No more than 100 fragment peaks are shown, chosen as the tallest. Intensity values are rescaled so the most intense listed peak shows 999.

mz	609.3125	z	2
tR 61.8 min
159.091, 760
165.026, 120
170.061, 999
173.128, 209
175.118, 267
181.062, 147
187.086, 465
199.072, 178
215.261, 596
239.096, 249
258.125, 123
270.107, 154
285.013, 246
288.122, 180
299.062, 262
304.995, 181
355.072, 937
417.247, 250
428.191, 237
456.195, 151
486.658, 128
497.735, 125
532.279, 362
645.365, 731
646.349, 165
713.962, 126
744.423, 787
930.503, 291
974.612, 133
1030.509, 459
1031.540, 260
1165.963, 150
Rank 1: ESAWVIDELR
Confidence: 99%
Mods: none | Precursor error: +1.4 ppm | Intensity explained: 39% | Backbone bonds with an ion: 6 of 9 | Neutral mass: 1216.610 Da
Fragment matches:
| m/z | ion |
|---|---|
| 175.118 | y1 |
| 417.247 | y3 |
| 532.279 | y4 |
| 645.365 | y5 |
| 744.423 | y6 |
| 930.503 | y7 |
| 288.122 | b3 |
| 199.072 | b2-18 |
| 270.107 | b3-18 |
| 456.195 | b4-18 |
| 159.091 | immonium W |

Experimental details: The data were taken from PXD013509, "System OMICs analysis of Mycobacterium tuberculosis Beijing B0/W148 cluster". The sample was obtained from Mycobacterium tuberculosis. The sample: material: cells; medium: Middlebrook 7H9 with OADC; extract: whole-cell lysate, in-gel trypsin digest. The enzyme used for digestion was trypsin. The mass spectrometer was Q Exactive.